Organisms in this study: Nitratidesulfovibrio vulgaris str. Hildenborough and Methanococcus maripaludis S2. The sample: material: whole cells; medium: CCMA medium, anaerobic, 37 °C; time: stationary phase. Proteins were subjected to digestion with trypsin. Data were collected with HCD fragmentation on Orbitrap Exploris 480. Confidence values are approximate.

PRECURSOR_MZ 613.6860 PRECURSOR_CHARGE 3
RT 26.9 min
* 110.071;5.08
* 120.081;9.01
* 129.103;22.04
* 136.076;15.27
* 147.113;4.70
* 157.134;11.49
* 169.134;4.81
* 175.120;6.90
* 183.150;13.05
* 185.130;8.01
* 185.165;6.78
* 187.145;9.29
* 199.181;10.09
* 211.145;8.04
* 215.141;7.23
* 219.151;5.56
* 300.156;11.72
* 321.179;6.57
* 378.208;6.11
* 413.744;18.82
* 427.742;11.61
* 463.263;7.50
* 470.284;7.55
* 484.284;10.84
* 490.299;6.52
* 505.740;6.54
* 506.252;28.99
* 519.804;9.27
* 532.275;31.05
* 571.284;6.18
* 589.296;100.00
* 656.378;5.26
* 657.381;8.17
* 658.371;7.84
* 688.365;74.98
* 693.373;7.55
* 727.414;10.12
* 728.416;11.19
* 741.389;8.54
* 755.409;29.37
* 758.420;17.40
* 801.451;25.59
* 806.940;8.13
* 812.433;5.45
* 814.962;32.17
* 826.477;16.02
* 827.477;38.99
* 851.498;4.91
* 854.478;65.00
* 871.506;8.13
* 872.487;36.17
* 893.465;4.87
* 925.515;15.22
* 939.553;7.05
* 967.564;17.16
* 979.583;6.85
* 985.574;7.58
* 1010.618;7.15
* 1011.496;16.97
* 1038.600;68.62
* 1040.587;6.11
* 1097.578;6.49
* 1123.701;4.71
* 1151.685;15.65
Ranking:
#1 LIERDQVLAIVGPNSSK, high
Error: +5.4 ppm | Share of listed intensity explained: 60% | Backbone bonds with an ion: 10 of 16 | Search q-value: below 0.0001 | Measured neutral mass: 1838.036 Da
Identified fragments:
129.103: y1-H2O
147.113: y1
157.134: internal LA-CO
185.130: internal LA
199.181: a2
321.179: y3
378.208: b6++
427.742: b7++
484.284: b8++
519.804: b9++
532.275: y5
571.284: y6-H2O
589.296: y6
688.365: y7
727.414: a6
755.409: b6
801.451: y8
806.940: y15++
826.477: a7
854.478: b7
872.487: y9
967.564: b8
985.574: y10
1038.600: b9
1151.685: b10